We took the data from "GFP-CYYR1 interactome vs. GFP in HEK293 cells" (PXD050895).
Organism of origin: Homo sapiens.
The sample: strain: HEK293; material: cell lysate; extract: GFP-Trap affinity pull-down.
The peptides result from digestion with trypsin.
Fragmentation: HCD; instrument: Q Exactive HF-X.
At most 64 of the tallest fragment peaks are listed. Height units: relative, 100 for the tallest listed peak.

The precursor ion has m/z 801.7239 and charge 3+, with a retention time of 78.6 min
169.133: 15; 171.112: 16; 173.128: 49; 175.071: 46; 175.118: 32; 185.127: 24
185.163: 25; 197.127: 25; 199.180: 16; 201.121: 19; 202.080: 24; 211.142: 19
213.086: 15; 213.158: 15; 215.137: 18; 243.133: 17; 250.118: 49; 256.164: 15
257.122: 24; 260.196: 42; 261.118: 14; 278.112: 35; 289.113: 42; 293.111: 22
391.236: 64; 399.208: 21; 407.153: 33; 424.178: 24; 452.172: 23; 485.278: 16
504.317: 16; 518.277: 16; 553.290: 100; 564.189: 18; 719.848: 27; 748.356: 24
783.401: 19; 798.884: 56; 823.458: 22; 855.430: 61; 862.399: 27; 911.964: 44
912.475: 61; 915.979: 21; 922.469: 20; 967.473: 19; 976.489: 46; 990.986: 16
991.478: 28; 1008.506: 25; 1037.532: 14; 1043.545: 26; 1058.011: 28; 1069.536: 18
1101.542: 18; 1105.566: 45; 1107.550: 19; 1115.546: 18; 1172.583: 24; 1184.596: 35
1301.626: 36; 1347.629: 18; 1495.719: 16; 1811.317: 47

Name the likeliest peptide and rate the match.
SSNYEIITGHEEGYFTAIMLK
Conf.: 99%
Lower-ranked matches: -

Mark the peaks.
- y3, 391.24
- y15^2, 855.43
- y14^2, 798.88
- b2, 175.07
- y17^2, 976.49
- y16^2, 911.96
- b3, 289.11
- y2, 260.20
- y11, 1301.63
- int(NYE), 407.15
- y18^2, 1058.01
- y12^2, 719.85
- y9, 1043.55
- y10, 1172.58
- y13^2, 748.36
- a4, 424.18
- b4, 452.17
- y7, 823.46
- y17-H2O^2, 967.47
- b5-NH3, 564.19
- y4, 504.32
- y13, 1495.72
- a3, 261.12

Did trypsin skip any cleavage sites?
No, none.